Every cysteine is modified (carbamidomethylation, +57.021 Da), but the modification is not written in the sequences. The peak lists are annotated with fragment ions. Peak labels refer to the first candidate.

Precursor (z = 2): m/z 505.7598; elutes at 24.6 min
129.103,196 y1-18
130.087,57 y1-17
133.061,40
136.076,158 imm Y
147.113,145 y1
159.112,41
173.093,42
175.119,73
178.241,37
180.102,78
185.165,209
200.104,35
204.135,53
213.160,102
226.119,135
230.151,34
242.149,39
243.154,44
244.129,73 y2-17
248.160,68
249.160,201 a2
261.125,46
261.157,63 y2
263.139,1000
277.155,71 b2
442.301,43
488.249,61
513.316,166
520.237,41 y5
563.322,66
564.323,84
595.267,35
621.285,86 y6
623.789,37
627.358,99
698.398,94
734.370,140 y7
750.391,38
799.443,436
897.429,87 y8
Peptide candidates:
- LYLTSGDNK (almost certain)
Matched intensity: 29%
Bond coverage: 6 of 8
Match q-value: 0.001
Precursor neutral mass: 1009.505 Da
Order not fixed by the main ion series: S5-D7
Another precursor seems to contribute: LVTANPGIAR, charge 2, m/z 506.30; its peaks: y1 at 175.119, b2 at 213.160, y5 at 513.316, y6 at 627.358, y7 at 698.398, y8 at 799.443

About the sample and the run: Sampled organism(s): Moorella thermoacetica ATCC 39073. Sample details: strain: ATCC 39073. Protease used: trypsin. Fragment spectra were generated by HCD and measured on Orbitrap Fusion Lumos.